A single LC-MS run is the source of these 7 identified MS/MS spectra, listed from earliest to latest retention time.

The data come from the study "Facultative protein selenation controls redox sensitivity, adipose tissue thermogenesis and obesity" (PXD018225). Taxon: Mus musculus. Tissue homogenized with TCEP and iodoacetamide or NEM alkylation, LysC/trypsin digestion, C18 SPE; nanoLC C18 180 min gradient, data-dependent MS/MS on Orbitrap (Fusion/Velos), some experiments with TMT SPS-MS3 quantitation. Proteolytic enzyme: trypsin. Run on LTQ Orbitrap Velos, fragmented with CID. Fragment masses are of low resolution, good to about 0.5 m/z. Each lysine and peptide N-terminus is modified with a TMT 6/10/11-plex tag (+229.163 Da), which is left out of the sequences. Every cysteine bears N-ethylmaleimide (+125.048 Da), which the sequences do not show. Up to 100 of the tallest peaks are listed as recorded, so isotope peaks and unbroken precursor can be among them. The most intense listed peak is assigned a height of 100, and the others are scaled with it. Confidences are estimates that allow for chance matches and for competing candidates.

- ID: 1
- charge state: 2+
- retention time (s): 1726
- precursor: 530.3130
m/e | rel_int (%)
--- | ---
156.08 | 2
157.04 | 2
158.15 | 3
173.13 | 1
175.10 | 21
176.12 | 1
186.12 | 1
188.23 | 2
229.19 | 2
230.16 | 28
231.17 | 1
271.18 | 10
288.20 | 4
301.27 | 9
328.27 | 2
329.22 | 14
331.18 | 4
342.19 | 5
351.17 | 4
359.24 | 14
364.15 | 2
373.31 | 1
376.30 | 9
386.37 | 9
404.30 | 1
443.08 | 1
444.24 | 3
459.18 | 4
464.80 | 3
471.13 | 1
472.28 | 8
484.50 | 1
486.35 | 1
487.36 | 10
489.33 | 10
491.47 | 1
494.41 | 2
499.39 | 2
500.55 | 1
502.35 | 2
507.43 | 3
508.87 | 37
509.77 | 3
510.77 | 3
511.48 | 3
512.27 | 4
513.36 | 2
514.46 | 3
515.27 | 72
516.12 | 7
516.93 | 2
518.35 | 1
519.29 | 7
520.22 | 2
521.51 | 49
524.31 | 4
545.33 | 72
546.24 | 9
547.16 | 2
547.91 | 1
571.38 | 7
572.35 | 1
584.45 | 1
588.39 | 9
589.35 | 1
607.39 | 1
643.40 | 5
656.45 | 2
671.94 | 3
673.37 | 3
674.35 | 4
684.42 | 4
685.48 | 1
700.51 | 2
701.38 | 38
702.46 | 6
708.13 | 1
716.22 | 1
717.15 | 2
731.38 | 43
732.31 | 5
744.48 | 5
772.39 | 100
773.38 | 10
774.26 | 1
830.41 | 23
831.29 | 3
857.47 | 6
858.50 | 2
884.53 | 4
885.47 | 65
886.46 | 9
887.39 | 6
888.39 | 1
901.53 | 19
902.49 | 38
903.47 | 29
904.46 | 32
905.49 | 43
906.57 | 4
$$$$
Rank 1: VGEWAIR
Confidence in the match: almost certain, 99%
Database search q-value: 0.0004
Protein: Phospholipid-transporting ATPase ABCA1 (Abca1, P41233)
Residues the ladder does not order: none
Ion assignments:
- 175.10: y1
- 288.20: y2
- 359.24: y3
- 545.33: y4
- 674.35: y5
- 731.38: y6
- 329.22: b1
- 386.37: b2
- 515.27: b3
- 701.38: b4
- 772.39: b5
- 885.47: b6
- 158.15: y1-NH3
- 271.18: y2-NH3
- 342.19: y3-NH3
- 301.27: a1
- 487.36: a3
- 673.37: a4
- 857.47: a6
- 521.51: precursor-H2O++
- 516.12: b3 isotope
- 546.24: y4 isotope
- 702.46: b4 isotope
- 732.31: y6 isotope
- 773.38: b5 isotope
- 886.46: b6 isotope

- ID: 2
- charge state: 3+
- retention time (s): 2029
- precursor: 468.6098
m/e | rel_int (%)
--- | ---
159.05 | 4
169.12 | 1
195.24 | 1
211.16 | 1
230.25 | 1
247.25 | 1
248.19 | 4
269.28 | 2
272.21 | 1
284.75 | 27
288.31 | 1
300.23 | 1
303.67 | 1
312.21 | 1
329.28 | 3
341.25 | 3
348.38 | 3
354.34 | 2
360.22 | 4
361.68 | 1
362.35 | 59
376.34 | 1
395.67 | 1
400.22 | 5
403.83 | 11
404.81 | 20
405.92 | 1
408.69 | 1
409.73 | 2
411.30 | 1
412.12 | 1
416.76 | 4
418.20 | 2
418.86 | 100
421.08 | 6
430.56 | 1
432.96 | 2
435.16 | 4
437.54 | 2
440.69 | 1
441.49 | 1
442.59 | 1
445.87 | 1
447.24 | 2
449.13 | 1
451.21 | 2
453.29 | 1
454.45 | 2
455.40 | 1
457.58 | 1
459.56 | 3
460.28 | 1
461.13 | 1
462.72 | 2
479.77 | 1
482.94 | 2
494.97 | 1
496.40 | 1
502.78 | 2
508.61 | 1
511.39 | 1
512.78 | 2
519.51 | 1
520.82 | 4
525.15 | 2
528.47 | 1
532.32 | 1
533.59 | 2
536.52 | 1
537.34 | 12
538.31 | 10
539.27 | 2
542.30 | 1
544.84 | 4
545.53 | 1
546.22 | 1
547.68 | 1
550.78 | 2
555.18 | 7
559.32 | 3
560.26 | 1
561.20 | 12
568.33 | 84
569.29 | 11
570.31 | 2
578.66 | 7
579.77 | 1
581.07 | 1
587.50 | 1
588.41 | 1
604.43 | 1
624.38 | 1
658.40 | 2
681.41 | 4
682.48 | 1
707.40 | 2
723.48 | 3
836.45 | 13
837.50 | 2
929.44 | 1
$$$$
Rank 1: LGHWLPAAPGR
Confidence in the match: almost certain, 99%
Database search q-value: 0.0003
Protein: EMILIN-1 (Emilin1, Q99K41)
Residues the ladder does not order: L1-H3, P6-A8, P9-R11
Ion assignments:
- 329.28: y3
- 568.33: y6
- 284.75: y6++
- 681.41: y7
- 341.25: y7++
- 537.34: b3
- 723.48: b4
- 362.35: b4++
- 836.45: b5
- 418.86: b5++
- 159.05: imm. W
- 569.29: y6 isotope
- 682.48: y7 isotope
- 837.50: b5 isotope

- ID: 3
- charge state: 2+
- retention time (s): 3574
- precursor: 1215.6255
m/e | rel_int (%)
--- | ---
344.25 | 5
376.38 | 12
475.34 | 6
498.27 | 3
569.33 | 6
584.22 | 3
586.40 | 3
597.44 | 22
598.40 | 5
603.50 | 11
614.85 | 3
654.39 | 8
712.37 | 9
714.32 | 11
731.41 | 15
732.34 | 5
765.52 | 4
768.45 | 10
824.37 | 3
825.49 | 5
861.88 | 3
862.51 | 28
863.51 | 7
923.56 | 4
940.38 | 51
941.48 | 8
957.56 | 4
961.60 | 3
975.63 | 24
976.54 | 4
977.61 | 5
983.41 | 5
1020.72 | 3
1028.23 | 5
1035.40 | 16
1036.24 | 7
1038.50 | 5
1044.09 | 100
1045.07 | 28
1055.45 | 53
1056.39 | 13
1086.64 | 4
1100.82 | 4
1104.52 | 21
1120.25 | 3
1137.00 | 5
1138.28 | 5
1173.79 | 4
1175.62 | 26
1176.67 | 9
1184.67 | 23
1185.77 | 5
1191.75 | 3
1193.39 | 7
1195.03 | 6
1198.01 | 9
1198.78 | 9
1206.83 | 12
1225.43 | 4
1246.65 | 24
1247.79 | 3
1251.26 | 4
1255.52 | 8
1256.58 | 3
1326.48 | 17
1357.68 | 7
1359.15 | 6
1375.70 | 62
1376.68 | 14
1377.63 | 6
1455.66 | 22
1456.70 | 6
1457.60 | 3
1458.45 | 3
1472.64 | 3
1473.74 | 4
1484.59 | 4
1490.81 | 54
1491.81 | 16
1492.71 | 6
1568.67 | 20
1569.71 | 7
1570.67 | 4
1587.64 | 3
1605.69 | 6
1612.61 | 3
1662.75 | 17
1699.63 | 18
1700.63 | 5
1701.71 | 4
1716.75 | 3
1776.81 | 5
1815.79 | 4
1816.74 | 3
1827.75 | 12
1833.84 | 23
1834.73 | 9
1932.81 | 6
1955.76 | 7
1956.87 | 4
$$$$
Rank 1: NPGVGNGDDEAAELMQQVK
Confidence in the match: almost certain, 99%
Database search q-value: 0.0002
Protein: Microtubule-associated protein RP/EB family member 1 (Mapre1, Q61166)
Residues the ladder does not order: P2-G3
Ion assignments:
- 376.38: y1
- 475.34: y2
- 603.50: y3
- 731.41: y4
- 862.51: y5
- 975.63: y6
- 1104.52: y7
- 1175.62: y8
- 1246.65: y9
- 1375.70: y10
- 1490.81: y11
- 1605.69: y12
- 1662.75: y13
- 1776.81: y14
- 1833.84: y15
- 1044.09: y18++
- 344.25: b1
- 498.27: b3
- 597.44: b4
- 654.39: b5
- 768.45: b6
- 825.49: b7
- 940.38: b8
- 1055.45: b9
- 1255.52: b11
- 1326.48: b12
- 1455.66: b13
- 1568.67: b14
- 1699.63: b15
- 1827.75: b16
- 1955.76: b17
- 586.40: y3-NH3
- 714.32: y4-NH3
- 957.56: y6-H2O
- 1086.64: y7-H2O
- 1357.68: y10-H2O
- 1472.64: y11-H2O
- 1473.74: y11-NH3
- 1815.79: y15-H2O
- 1038.50: b9-NH3
- 569.33: a4
- 1206.83: precursor-H2O++
- 598.40: b4 isotope
- 732.34: y4 isotope
- 863.51: y5 isotope
- 941.48: b8 isotope
- 976.54: y6 isotope
- 1056.39: b9 isotope
- 1176.67: y8 isotope
- 1247.79: y9 isotope
- 1256.58: b11 isotope
- 1376.68: y10 isotope
- 1456.70: b13 isotope
- 1491.81: y11 isotope
- 1569.71: b14 isotope
- 1700.63: b15 isotope
- 1834.73: y15 isotope
- 1956.87: b17 isotope

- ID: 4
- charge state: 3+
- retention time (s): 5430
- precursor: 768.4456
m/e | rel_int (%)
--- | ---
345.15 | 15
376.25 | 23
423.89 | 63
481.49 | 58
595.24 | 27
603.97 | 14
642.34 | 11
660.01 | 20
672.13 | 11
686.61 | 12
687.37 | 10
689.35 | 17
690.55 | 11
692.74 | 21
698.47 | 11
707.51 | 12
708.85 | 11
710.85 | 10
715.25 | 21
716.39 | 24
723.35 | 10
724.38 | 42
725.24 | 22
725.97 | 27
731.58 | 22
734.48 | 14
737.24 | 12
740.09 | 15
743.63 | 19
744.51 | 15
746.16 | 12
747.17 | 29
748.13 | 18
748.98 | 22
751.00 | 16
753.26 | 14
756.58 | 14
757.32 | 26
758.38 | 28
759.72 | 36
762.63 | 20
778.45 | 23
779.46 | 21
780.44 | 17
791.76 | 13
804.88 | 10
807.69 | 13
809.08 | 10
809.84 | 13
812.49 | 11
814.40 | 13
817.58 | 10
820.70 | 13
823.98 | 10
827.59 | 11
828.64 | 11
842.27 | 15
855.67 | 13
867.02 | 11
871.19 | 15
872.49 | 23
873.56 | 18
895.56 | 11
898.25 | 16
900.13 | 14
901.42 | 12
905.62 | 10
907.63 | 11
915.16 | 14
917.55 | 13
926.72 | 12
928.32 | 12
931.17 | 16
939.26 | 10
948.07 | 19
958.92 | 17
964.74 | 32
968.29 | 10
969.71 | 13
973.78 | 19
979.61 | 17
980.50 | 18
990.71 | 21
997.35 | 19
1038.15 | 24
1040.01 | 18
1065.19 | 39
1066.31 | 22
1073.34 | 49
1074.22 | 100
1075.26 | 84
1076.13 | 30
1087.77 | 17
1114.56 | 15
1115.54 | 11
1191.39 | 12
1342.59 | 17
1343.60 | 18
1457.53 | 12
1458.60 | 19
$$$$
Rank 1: DVCISLEIDDLKK
Confidence in the match: almost certain, 99%
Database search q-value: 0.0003
Residues the ladder does not order: V2-I4, I8-D9, L11-K12
Ion assignments:
- 376.25: y1
- 423.89: y3++
- 481.49: y4++
- 660.01: y7++
- 759.72: y9++
- 345.15: b1
- 872.49: b5
- 1114.56: b7
- 1342.59: b9
- 964.74: b12++
- 672.13: b9++ or b3
- 716.39: y8++ or y2-NH3
- 762.63: precursor-H2O+++
- 1115.54: b7 isotope

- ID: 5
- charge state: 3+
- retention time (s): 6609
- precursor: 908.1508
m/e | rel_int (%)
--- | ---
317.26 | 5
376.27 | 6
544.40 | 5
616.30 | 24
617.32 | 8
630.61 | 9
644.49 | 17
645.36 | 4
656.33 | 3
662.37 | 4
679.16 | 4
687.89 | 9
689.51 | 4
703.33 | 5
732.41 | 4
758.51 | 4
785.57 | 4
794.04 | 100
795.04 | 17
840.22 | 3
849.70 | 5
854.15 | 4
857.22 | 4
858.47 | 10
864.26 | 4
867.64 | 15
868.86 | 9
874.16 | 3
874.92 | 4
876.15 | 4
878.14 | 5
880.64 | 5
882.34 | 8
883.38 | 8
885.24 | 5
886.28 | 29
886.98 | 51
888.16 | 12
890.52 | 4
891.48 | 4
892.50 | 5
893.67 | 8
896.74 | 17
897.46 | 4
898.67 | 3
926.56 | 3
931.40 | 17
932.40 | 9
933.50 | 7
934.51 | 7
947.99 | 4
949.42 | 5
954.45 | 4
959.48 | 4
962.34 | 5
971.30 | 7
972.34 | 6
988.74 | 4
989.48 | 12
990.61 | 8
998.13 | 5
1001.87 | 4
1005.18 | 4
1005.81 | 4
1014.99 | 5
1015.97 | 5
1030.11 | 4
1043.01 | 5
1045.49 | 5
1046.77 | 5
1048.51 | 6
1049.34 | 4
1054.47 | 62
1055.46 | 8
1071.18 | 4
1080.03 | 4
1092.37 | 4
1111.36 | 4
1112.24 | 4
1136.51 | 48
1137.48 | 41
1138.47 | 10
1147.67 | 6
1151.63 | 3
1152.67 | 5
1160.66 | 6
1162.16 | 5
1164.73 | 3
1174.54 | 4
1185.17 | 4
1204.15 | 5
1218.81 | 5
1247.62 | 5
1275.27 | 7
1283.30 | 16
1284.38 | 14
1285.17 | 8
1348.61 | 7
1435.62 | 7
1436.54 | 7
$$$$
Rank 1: SLADSLDRAESPDFPYLNTLLR
Confidence in the match: almost certain, 99%
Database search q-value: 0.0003
Protein: Exosome complex exonuclease RRP44 (Dis3, Q9CSH3)
Residues the ladder does not order: L2-S5, L6-D7, R8-E10, P12-D13, Y16-R22
Ion assignments:
- 892.50: y7
- 989.48: y8
- 1136.51: y9
- 1348.61: y11
- 1435.62: y12
- 896.74: y15++
- 317.26: b1
- 703.33: b5
- 931.40: b7
- 644.49: b10++
- 687.89: b11++
- 794.04: b13++
- 867.64: b14++
- 858.47: b14-H2O++
- 616.30: y5 or b4
- 1054.47: y18++ or b17++
- 932.40: b7 isotope
- 990.61: y8 isotope
- 1137.48: y9 isotope
- 1436.54: y12 isotope

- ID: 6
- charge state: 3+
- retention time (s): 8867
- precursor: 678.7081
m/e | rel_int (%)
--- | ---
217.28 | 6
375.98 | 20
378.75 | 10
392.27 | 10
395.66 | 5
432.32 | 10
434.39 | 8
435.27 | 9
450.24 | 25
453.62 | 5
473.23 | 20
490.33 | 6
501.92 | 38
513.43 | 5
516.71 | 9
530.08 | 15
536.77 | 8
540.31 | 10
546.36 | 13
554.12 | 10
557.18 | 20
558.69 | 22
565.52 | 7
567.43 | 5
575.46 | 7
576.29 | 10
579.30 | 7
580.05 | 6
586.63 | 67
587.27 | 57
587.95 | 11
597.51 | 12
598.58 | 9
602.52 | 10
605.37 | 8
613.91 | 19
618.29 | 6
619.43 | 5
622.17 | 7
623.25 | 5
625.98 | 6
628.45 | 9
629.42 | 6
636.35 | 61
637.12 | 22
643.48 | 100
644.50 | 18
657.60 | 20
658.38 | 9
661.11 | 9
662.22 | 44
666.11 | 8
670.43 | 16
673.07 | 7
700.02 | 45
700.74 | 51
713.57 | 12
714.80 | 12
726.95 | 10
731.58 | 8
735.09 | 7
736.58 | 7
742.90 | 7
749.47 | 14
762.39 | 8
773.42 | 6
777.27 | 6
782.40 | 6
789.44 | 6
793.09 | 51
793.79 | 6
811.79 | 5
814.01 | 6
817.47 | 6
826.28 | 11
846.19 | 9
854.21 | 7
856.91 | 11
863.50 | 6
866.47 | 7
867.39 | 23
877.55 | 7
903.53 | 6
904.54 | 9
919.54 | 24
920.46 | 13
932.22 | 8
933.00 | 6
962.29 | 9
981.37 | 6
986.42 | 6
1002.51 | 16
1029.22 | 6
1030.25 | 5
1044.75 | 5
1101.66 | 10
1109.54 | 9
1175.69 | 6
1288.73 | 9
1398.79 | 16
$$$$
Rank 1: EEMGIGGVLGLLWFQR
Confidence in the match: almost certain, 99%
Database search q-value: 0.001
Protein: ATP-citrate synthase (Acly, Q91V92)
Residues the ladder does not order: E1-I5, Q15-R16
Ion assignments:
- 450.24: y3
- 636.35: y4
- 749.47: y5
- 919.54: y7
- 516.71: y8++
- 789.44: b5
- 903.53: b7
- 1002.51: b8
- 501.92: b8++
- 586.63: b10++
- 643.48: b11++
- 1398.79: b12
- 700.02: b12++
- 793.09: b13++
- 866.47: b14++
- 618.29: y4-H2O
- 920.46: y7 isotope

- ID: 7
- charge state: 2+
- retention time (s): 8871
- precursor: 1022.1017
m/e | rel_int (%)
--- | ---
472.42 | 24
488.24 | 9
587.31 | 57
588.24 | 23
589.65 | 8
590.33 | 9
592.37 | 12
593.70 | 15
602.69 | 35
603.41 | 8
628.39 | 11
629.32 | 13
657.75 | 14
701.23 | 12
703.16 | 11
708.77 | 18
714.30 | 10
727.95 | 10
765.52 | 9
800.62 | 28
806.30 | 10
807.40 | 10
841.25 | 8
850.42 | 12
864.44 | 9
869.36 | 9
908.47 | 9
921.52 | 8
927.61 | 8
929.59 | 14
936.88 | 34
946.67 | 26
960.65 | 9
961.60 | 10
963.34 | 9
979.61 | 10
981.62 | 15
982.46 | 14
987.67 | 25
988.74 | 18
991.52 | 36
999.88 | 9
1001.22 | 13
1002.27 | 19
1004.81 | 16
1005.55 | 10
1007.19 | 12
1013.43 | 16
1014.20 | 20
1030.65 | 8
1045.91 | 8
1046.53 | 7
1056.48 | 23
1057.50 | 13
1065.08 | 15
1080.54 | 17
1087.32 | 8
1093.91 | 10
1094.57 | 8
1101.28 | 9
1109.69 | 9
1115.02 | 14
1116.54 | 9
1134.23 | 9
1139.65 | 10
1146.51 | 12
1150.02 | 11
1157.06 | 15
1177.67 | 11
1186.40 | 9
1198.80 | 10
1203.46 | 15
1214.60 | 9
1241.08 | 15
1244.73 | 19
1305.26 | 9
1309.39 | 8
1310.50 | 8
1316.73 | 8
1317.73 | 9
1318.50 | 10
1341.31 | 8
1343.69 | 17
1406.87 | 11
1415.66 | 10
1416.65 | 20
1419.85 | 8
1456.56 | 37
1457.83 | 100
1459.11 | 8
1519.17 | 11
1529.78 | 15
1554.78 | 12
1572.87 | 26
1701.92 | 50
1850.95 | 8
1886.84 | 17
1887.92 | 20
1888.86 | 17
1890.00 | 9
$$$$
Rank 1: IEDNVQQFLVLLVAGR
Confidence in the match: almost certain, 99%
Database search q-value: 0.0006
Protein: Collagen alpha-3(VI) chain (Col6a3, E9PWQ3)
Residues the ladder does not order: I1-E2, L11-R16
Ion assignments:
- 628.39: y6
- 987.67: y9
- 1456.56: y13
- 472.42: b2
- 587.31: b3
- 701.23: b4
- 800.62: b5
- 1056.48: b7
- 1203.46: b8
- 1316.73: b9
- 1415.66: b10
- 1013.43: precursor-H2O++
- 588.24: b3 isotope
- 988.74: y9 isotope
- 1057.50: b7 isotope